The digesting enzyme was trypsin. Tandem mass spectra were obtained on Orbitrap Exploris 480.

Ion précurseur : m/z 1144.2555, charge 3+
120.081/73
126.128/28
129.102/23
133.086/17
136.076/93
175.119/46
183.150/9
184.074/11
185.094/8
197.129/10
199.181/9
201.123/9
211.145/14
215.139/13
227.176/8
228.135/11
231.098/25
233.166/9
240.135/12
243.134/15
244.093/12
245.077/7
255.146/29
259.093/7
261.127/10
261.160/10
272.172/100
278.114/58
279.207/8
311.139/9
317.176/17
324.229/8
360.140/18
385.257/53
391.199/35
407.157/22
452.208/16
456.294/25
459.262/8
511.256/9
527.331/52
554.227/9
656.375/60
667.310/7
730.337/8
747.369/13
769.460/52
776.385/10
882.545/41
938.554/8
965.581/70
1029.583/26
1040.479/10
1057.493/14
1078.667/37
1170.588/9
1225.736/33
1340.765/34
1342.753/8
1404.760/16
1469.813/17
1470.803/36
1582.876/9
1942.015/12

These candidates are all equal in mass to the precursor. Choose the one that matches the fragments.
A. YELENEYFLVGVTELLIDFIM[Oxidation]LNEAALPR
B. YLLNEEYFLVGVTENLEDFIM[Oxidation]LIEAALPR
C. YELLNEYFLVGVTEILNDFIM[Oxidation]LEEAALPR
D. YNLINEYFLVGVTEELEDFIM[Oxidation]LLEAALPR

Option D, YNLINEYFLVGVTEELEDFIM[Oxidation]LLEAALPR. Ion types: b and y; matched: 6 for A, 10 for B, 6 for C and 15 for D.

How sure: 0.99
Explained peaks: immonium F = 120.081, immonium Y = 136.076, y1 = 175.119, LP-CO internal = 183.150, LI-CO internal = 199.181, VT internal = 201.123, LP internal = 211.145, EL-CO internal = 215.139, LI internal = 227.176, NL internal = 228.135, TE internal = 231.098, FL-CO internal = 233.166, EL internal = 243.134, NE internal = 244.093, ED internal = 245.077, y2-NH3 = 255.146, EE internal = 259.093, IM[Oxidation] internal = 261.127, FL internal = 261.160, y2 = 272.172, b2 = 278.114, YF internal = 311.139, TEE internal = 360.140, y3 = 385.257, b3 = 391.199, NEY internal = 407.157, y4 = 456.294, y5 = 527.331, NEYF internal = 554.227, y6 = 656.375, b6-NH3 = 730.337, b6 = 747.369, y7 = 769.460, y8 = 882.545, y9-CH4SO = 965.581, y9 = 1029.583, b8-NH3 = 1040.479, b8 = 1057.493, y10-CH4SO = 1078.667, b9 = 1170.588, y11-CH4SO = 1225.736, y12-CH4SO = 1340.765, y12 = 1404.760, y13-CH4SO = 1469.813, y17-CH4SO = 1942.015